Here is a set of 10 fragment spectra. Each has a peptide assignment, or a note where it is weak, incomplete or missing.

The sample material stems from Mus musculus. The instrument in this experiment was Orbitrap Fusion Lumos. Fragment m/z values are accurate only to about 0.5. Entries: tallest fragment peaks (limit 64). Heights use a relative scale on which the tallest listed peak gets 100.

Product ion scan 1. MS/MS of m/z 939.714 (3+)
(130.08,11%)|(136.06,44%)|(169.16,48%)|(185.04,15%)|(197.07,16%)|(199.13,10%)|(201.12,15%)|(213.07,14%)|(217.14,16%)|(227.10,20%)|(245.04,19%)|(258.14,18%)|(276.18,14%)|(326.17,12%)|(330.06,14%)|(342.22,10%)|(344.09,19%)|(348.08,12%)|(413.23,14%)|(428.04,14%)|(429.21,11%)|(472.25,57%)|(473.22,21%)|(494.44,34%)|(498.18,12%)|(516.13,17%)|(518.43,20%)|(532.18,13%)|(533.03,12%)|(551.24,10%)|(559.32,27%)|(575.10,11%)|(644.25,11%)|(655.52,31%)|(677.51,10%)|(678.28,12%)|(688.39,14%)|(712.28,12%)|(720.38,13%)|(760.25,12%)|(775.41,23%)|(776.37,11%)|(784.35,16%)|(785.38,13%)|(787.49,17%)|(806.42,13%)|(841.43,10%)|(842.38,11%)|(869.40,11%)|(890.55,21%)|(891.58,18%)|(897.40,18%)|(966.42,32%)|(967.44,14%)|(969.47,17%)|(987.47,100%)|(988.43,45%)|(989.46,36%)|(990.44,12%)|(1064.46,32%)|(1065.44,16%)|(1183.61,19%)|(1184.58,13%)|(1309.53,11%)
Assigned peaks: no assignments
Best match: no confident match

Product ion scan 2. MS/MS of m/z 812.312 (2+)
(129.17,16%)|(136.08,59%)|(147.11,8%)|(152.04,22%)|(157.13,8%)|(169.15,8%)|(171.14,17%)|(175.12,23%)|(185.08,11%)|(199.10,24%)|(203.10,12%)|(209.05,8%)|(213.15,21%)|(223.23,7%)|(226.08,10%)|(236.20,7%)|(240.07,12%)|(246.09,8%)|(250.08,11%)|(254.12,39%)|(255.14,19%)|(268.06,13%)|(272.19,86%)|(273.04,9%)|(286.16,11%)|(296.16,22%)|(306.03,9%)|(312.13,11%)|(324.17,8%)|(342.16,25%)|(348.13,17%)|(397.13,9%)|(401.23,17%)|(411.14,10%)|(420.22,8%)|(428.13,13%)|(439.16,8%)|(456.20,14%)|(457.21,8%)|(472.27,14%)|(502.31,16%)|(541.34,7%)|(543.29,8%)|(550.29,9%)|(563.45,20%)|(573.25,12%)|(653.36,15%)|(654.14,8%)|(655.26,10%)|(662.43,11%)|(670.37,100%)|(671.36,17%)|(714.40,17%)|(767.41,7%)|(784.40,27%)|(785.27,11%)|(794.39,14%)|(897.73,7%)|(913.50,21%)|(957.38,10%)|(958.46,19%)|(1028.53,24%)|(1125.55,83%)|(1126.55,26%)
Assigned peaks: y_2 = 272.19, y_3 = 401.23, y_4 = 502.31, y_5 = 573.25, y_6 = 670.37, y_7 = 784.40, y_8 = 913.50, y_9 = 1028.53, y_10 = 1125.55, y_10++ = 563.45, b_2 = 203.10, y_1-H2O = 157.13, y_2-H2O = 254.12, y_6-NH3 = 653.36, y_7-NH3 = 767.41, y_12-H3PO4++ = 662.43, b_2-H2O = 185.08, a_3 = 342.16, y_1 or a_2 = 175.12, y_6 isotope = 671.36, y_7 isotope = 785.27, y_10 isotope = 1126.55
Best match: DSS[+79.9663]EPDENPATEPR (confidence 85%) or DS[+79.9663]SEPDENPATEPR (confidence 10%)
Calculated mass: 1622.6097 Da

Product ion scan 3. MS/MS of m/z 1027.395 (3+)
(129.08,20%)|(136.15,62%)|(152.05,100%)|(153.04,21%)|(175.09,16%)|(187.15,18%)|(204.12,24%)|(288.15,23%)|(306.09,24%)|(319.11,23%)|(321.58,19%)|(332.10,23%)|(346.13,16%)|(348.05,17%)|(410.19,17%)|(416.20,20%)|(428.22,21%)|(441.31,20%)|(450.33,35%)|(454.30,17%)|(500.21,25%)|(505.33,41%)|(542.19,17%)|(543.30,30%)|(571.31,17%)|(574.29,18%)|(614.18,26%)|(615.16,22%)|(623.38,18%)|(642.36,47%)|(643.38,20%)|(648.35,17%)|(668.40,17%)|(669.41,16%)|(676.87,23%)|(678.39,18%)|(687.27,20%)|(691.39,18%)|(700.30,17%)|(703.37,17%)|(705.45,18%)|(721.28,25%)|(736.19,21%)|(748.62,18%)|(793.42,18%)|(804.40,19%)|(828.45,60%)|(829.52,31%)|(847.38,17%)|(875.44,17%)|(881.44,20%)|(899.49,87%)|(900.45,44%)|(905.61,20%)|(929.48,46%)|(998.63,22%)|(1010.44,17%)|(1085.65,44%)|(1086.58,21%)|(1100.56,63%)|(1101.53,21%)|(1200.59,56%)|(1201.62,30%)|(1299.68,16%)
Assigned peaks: no assignments
Best match: unassigned

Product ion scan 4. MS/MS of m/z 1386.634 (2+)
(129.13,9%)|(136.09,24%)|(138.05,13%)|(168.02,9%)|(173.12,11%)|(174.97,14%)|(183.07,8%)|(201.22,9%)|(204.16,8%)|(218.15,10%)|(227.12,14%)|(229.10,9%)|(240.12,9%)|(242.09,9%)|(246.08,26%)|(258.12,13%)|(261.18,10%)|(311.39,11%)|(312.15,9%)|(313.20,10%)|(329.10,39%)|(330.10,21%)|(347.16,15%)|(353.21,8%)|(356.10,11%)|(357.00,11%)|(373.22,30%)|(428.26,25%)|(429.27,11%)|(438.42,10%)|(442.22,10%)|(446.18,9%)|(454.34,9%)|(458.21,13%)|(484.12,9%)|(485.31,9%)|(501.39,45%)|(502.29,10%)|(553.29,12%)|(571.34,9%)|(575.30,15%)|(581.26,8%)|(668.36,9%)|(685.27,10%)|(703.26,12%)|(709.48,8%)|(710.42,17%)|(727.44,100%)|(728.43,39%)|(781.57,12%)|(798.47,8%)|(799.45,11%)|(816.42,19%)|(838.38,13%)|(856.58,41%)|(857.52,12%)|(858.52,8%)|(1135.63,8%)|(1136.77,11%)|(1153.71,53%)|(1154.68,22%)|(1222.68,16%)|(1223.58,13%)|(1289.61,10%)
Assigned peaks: y_3 = 373.22, y_4 = 501.39, y_6 = 727.44, y_7 = 856.58, y_10 = 1153.71, b_2 = 246.08, b_3 = 347.16, b_4 = 446.18, b_5 = 575.30, b_6 = 703.26, b_7 = 816.42, y_6-NH3 = 710.42, y_10-H2O = 1135.63, y_11-H3PO4 = 1222.68, b_2-NH3 = 229.10, b_3-H2O = 329.10, b_4-H2O = 428.26, b_6-H2O = 685.27, b_7-H2O = 798.47, b_7-NH3 = 799.45, a_2 = 218.15, y_4 isotope = 502.29, y_6 isotope = 728.43, y_7 isotope = 857.52, y_10 isotope = 1154.68, y_11-H3PO4 isotope = 1223.58
Best match: NMTVEQLLTGS[+79.9663]PTS[+79.9663]PTVEPEKPTR (confidence 50%) or NMTVEQLLTGSPT[+79.9663]S[+79.9663]PTVEPEKPTR (confidence 15%) or NMTVEQLLT[+79.9663]GSPTS[+79.9663]PTVEPEKPTR (confidence 15%) or NMTVEQLLT[+79.9663]GS[+79.9663]PTSPTVEPEKPTR (confidence 10%)

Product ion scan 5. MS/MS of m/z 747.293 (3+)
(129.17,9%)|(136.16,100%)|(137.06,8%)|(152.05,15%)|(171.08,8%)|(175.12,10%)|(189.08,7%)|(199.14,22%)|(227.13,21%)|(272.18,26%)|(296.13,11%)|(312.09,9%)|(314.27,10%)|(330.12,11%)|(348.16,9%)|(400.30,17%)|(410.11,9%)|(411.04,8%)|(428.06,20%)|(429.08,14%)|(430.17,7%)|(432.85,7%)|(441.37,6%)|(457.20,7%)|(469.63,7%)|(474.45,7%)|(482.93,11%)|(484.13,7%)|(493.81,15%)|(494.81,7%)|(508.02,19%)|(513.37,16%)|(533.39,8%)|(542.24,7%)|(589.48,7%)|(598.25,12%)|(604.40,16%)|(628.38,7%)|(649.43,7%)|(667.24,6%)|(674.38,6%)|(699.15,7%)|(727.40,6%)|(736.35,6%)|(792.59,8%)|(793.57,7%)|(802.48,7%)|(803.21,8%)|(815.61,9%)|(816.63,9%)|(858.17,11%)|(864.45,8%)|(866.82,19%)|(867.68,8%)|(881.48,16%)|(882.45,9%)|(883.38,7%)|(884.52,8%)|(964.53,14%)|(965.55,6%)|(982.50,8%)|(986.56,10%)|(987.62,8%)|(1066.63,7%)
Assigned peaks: no assignments
Best match: not identified

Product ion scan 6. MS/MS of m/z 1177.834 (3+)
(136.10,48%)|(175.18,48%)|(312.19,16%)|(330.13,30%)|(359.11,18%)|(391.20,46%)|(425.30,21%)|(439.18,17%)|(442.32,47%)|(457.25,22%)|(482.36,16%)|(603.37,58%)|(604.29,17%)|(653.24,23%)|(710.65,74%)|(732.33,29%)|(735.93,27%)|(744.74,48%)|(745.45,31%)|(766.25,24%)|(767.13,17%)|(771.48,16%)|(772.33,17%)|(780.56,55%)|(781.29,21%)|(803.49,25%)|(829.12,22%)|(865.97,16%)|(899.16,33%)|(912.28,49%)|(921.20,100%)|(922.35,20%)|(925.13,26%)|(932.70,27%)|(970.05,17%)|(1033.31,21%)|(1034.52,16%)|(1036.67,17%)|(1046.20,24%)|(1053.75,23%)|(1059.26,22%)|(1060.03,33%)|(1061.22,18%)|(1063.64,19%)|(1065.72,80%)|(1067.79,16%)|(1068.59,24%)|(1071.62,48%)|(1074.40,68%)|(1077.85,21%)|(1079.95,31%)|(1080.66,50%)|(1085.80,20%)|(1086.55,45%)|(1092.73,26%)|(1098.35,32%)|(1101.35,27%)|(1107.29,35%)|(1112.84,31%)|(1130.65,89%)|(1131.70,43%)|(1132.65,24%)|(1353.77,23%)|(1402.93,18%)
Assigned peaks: y_1 = 175.18, y_4 = 442.32, y_7 = 803.49, y_8 = 932.70, y_10 = 1130.65, b_3 = 391.20, b_5 = 603.37, b_6 = 732.33, b_12++ = 710.65, b_18++ = 1067.79, y_4-NH3 = 425.30, y_19-H3PO4++ = 1065.72, b_14-H3PO4++ = 780.56, b_15-H3PO4++ = 829.12, b_17-H3PO4++ = 970.05, b_5 isotope = 604.29, y_10 isotope = 1131.70
Best match: FSRPDESSQNRDS[+79.9663]APTT[+79.9663]PTS[+79.9663]PTEFLTPGLR (confidence 45%) or FSRPDES[+79.9663]SQNRDSAPTT[+79.9663]PTS[+79.9663]PTEFLTPGLR (confidence 15%) or FSRPDESSQNRDS[+79.9663]APT[+79.9663]TPTS[+79.9663]PTEFLTPGLR (confidence 5%) or FSRPDESS[+79.9663]QNRDSAPTT[+79.9663]PTS[+79.9663]PTEFLTPGLR (confidence 5%)

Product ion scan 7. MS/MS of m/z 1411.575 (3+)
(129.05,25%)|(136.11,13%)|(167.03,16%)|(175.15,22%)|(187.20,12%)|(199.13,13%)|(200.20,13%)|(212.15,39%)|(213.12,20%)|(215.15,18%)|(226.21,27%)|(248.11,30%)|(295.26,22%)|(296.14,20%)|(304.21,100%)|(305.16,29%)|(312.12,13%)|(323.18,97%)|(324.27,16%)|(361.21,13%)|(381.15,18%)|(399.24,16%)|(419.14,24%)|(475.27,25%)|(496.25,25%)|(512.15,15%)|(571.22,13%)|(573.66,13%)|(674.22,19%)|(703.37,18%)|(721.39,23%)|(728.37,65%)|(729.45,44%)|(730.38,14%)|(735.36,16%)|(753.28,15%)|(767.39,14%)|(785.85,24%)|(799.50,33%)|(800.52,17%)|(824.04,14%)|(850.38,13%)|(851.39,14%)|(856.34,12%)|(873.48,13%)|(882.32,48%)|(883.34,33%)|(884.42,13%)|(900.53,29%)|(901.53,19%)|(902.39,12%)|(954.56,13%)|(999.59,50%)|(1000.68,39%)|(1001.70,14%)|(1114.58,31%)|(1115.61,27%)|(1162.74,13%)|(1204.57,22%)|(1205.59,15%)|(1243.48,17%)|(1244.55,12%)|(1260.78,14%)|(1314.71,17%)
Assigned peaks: no assignments
Best match: not identified

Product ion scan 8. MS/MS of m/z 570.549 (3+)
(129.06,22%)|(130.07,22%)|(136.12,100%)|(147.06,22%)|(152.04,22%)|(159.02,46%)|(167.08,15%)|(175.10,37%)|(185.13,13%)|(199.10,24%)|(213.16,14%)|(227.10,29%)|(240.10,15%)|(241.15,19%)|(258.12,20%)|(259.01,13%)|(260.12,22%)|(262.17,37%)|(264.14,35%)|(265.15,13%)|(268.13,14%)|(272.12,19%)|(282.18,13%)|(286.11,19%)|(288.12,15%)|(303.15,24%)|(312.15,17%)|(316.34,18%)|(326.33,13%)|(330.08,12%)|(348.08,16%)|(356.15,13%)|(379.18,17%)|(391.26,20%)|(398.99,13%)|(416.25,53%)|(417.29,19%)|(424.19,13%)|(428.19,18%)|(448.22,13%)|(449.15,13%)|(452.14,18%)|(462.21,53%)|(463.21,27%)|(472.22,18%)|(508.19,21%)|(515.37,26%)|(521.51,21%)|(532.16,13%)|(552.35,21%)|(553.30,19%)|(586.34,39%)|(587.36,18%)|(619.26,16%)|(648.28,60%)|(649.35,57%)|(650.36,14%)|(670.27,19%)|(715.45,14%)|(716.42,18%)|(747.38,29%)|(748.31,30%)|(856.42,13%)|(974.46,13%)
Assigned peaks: y_1 = 175.10, y_2 = 303.15, y_2++ = 152.04, y_3 = 416.25, y_4 = 515.37, y_4++ = 258.12, y_5 = 586.34, y_6 = 715.45, y_2-NH3 = 286.11, b_5-H3PO4 = 472.22, b_8-H3PO4++ = 449.15, y_3 isotope = 417.29, y_5 isotope = 587.36
Best match: EES[+79.9663]GSS[+79.9663]EEEAVLQR (confidence 45%) or EESGS[+79.9663]S[+79.9663]EEEAVLQR (confidence 40%) or EES[+79.9663]GS[+79.9663]SEEEAVLQR (confidence 15%)

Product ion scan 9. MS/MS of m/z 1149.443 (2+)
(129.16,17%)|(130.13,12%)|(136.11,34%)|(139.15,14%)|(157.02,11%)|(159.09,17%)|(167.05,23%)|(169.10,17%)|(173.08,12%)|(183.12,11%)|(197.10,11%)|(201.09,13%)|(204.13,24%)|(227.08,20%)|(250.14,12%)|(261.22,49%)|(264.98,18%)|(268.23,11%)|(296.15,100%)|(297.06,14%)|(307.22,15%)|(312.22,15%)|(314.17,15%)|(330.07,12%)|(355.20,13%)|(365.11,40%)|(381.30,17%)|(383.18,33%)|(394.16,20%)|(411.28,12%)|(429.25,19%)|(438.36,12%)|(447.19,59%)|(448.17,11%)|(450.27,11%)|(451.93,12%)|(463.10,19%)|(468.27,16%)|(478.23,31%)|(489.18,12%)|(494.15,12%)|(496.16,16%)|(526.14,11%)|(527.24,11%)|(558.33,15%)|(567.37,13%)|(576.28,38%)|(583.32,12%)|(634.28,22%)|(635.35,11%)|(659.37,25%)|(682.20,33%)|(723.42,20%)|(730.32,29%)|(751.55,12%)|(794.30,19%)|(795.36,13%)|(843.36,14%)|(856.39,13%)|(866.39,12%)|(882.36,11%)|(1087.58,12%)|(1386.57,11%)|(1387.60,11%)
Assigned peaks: no assignments
Best match: not identified

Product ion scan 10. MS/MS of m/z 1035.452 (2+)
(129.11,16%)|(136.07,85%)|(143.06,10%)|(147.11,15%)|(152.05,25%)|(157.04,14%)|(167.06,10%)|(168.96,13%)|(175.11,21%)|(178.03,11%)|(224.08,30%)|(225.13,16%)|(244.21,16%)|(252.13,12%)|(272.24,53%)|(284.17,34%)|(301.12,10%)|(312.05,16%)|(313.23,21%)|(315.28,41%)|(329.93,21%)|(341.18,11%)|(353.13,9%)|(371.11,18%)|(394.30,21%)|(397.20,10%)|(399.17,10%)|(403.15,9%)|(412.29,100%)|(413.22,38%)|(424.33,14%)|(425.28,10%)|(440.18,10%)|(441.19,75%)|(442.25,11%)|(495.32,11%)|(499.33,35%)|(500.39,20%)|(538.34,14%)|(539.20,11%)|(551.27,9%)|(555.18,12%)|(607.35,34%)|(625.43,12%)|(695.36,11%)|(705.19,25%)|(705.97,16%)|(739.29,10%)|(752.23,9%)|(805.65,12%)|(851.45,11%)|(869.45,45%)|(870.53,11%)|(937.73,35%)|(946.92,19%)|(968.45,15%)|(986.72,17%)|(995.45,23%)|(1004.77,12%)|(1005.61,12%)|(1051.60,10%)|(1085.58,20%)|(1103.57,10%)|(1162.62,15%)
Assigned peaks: y_1 = 147.11, y_3 = 315.28, y_4 = 412.29, y_5 = 499.33, y_9 = 869.45, y_10 = 968.45, b_2 = 244.21, y_9-H2O = 851.45, y_11-H2O = 1051.60, b_3-H3PO4 = 313.23, b_4-H3PO4 = 441.19, b_5-H3PO4 = 538.34, b_6-H3PO4 = 705.19, b_10-H3PO4 = 1103.57, a_1 or y_1-H2O = 129.11, y_4-H2O or b_3-NH3 = 394.30, parent-H3PO4++ = 986.72, y_4 isotope = 413.22, b_4-H3PO4 isotope = 442.25, y_9 isotope = 870.53
Best match: RSS[+79.9663]QPS[+79.9663]PTTVPASDSPPAK (confidence 75%) or RS[+79.9663]SQPS[+79.9663]PTTVPASDSPPAK (confidence 20%)